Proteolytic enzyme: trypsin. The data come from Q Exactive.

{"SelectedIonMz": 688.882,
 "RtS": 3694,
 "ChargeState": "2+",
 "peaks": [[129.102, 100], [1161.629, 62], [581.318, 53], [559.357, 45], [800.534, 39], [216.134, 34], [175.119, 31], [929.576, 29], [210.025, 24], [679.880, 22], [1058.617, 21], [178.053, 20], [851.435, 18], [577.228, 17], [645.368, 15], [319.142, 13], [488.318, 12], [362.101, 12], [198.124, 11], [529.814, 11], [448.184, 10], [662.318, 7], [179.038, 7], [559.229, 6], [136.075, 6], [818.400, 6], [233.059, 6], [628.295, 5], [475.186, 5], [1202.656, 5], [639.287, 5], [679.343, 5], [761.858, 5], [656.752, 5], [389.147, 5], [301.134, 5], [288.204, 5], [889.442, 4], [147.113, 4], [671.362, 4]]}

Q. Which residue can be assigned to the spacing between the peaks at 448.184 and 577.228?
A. Measured gap 129.044 versus residue mass 129.043: a match to glutamate (E).

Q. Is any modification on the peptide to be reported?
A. No modifications to list.

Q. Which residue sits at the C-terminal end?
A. Arginine, symbol R.

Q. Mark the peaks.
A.
175.119,y1
288.204,y2
488.318,y4
559.357,y5
800.534,y7
929.576,y8
1058.617,y9
529.814,y9 2+
1161.629,y10
581.318,y10 2+
645.368,y11 2+
216.134,b2
319.142,b3
448.184,b4
577.228,b5
818.400,b7
889.442,b8
1202.656,b11
198.124,b2-H2O
301.134,b3-H2O
679.880,p-H2O 2+
233.059,int(CE)
362.101,int(CEE)
475.186,int(CEEI)

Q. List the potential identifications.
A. SKCEEIKATVIR
Confidence in the match: very strong, 99%
Close rivals: none found

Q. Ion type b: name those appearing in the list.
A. b2, b3, b4, b5, b7, b8 and b11.

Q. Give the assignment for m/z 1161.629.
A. m/z 1161.629 is assigned as y10, that is, the last 10 residues (CEEIKATVIR), charge 1+.